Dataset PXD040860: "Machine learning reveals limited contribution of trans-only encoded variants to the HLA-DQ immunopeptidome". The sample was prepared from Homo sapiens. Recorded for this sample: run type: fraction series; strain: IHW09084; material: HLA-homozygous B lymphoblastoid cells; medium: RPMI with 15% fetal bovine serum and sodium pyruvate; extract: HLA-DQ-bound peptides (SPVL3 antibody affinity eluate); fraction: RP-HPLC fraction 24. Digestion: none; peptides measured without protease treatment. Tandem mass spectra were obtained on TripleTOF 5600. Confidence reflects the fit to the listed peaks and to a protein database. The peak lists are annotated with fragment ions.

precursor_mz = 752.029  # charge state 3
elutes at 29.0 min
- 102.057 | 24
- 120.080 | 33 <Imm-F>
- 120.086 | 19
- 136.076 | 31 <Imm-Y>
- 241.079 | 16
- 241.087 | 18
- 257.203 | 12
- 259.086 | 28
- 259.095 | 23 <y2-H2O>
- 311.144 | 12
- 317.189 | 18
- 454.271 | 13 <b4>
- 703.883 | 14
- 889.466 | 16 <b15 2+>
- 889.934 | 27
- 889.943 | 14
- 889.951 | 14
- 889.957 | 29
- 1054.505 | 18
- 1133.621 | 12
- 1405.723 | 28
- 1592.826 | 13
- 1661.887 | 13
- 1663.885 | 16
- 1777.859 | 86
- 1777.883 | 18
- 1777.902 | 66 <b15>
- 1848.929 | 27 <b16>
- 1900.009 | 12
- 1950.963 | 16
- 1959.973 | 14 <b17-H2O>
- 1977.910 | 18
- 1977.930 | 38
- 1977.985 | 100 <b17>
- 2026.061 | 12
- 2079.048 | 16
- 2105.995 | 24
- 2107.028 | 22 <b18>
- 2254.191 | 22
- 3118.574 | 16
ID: RPSLPRFISTYSWADAEEE (moderate, 80%) or other (very weak, 20%)